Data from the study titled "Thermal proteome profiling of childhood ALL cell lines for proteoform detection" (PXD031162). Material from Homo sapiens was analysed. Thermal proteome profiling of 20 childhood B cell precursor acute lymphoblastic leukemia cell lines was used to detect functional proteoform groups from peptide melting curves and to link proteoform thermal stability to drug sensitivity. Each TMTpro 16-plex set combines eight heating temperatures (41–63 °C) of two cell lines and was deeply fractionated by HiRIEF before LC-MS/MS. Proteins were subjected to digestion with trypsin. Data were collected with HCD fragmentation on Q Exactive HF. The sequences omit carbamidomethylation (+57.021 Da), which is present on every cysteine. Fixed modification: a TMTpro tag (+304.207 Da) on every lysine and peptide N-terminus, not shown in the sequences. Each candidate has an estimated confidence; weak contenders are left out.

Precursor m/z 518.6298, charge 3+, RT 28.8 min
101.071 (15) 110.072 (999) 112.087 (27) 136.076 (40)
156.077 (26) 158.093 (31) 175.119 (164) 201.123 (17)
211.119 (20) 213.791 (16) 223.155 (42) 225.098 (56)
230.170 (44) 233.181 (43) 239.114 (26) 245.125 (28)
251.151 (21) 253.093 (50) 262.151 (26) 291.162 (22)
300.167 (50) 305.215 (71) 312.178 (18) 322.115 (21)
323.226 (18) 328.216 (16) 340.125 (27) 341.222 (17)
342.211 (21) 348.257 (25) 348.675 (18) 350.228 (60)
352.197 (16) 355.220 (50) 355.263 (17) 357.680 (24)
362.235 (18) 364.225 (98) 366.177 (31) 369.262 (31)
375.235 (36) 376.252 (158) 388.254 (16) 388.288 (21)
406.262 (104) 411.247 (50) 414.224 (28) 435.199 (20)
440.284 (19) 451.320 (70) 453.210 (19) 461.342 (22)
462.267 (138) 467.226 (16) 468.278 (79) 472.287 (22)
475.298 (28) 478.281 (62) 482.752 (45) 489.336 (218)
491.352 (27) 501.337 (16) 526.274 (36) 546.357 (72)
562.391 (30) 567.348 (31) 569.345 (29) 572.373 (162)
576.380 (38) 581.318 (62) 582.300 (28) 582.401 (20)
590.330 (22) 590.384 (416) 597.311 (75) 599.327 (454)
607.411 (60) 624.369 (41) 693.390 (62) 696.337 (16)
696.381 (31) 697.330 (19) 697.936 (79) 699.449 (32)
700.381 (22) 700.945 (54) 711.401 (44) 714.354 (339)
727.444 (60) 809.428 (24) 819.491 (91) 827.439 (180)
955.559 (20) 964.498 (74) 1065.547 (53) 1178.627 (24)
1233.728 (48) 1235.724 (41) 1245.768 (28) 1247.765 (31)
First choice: ALTHIDHSLSR
Confidence in the match: near certain
Other contenders: n/a
Mods: only the fixed ones
Formula: C61[13C]7H113N19[15N]2O20
Cleavages seen: 10 of 10
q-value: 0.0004
Source protein: Methionine--tRNA ligase, cytoplasmic (MARS1, P56192)
Protein's organism: Homo sapiens
Precursor neutral mass: 1552.868 Da
Fragment ions: {"110.072": "imm(H)", "112.087": "imm(R-NH3)", "158.093": "y1-NH3", "175.119": "y1", "201.123": "int SL", "211.119": "int TH-CO", "223.155": "int HI-CO", "225.098": "int HS", "239.114": "int TH", "245.125": "y2-NH3", "251.151": "int HI", "253.093": "int DH", "262.151": "y2", "291.162": "y5-H2O++", "300.167": "y5++", "305.215": "cleaved tag", "322.115": "int DHS-H2O", "340.125": "int DHS", "348.257": "a1", "348.675": "y6-H2O++", "352.197": "int LTH", "355.220": "b4-H2O++", "357.680": "y6++", "364.225": "b4++", "366.177": "int HID", "375.235": "y3", "376.252": "b1", "414.224": "y7++", "453.210": "int IDHS", "461.342": "a2", "462.267": "y4", "467.226": "int THID", "478.281": "b6++", "482.752": "y8++", "489.336": "b2", "562.391": "a3", "572.373": "b3-H2O", "581.318": "y5-H2O", "582.300": "y5-NH3", "590.330": "b8++", "590.384": "b3", "599.327": "y5", "696.337": "y6-H2O", "697.330": "y6-NH3", "699.449": "a4", "714.354": "y6", "727.444": "b4", "809.428": "y7-H2O", "827.439": "y7", "955.559": "b6", "964.498": "y8", "1065.547": "y9", "1178.627": "y10"}